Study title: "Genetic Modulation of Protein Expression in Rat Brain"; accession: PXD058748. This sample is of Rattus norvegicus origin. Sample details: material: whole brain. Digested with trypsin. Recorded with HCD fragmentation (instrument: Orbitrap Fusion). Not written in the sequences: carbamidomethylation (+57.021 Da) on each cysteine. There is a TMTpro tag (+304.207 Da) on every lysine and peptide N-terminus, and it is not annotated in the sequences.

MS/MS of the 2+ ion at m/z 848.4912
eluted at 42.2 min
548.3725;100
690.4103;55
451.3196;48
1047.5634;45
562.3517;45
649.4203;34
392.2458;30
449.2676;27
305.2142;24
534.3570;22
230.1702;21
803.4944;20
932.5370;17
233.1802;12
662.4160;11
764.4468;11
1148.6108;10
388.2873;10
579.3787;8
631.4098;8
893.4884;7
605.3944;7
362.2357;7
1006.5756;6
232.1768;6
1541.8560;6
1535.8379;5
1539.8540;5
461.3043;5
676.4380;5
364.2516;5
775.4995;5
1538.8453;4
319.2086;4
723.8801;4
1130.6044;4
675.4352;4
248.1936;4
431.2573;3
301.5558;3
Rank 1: SGLQLEDTPK
Match confidence: secure, 99%
Mods: only the fixed ones
Elemental formula: C62[13C]14H128N14[15N]4O24
Share of listed intensity explained: 82%
Protein match: 5-oxoprolinase (Oplah, P97608)
Species: Rattus norvegicus
Ions assigned: y2 (548.3725) | b4 (690.4103) | y1 (451.3196) | b7 (1047.5634) | b3 (562.3517) | y3 (649.4203) | b1 (392.2458) | b2 (449.2676) | intact tag (305.2142) | a3 (534.3570) | b5 (803.4944) | b6 (932.5370) | a4 (662.4160) | y4 (764.4468) | b8 (1148.6108) | y3-H2O (631.4098) | y5 (893.4884) | y6 (1006.5756) | a1 (364.2516) | a5 (775.4995) | b8-H2O (1130.6044) | b2-H2O (431.2573)